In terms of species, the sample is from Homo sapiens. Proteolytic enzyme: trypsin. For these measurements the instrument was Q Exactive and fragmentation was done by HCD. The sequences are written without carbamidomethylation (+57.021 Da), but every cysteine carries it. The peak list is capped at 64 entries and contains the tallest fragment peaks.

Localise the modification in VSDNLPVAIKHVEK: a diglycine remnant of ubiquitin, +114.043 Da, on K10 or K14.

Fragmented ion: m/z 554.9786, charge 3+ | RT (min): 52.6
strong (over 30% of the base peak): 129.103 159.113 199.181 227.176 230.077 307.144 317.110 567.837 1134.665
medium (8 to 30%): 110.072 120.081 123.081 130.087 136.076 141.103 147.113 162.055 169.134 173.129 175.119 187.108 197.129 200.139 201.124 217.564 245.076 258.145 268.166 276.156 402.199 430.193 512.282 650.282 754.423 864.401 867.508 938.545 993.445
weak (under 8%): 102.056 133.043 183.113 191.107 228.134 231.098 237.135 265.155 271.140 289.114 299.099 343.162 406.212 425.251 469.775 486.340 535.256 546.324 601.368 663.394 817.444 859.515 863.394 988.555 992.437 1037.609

The peptide is VSDNLPVAIK[GG]HVEK, with the modification on K10. y(1) at 147.113, y(2) at 276.156 and y(4) at 512.282: consistent with K10, not with K14.

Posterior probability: 99%
Interpreted peaks: Imm-E (102.056), Imm-H (110.072), y(1)-18 (129.103), y(1)-17 (130.087), y(1) (147.113), a(2) (159.113), b(2) (187.108), y(2)-18 (258.145), int. PVA (268.166), y(2) (276.156), int. SDN-18 (299.099), int. SDN (317.110), int. DNL (343.162), y(6)-18^2+ (425.251), int. SDNL (430.193), y(7)^2+ (469.775), y(4) (512.282), y(9)^2+ (567.837), y(5) (754.423), y(6) (867.508), y(7) (938.545), y(8) (1037.609), y(9) (1134.665)